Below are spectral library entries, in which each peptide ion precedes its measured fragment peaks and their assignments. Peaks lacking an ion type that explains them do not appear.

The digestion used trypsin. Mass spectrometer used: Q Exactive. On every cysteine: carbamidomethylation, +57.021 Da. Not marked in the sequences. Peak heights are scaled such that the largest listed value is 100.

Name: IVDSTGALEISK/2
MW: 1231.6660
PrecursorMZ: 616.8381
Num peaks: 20
86.097 100 immonium L/I
129.102 28 y1-H2O+
130.086 3 y1-NH3+
147.112 7 y1+
185.164 93 a2+
187.106 2 int. VD-CO
213.159 30 b2+
215.102 3 int. VD
216.133 6 y2-H2O+
234.144 8 y2+
242.149 2 int. GAL
328.185 8 b3+
347.226 3 y3+
458.257 2 y4-H2O+
476.271 4 y4+
717.410 14 y7+
905.488 9 y9+
1002.521 12 y10-H2O+
1020.520 35 y10+
1119.585 7 y11+
Assignment confidence: secure, 99%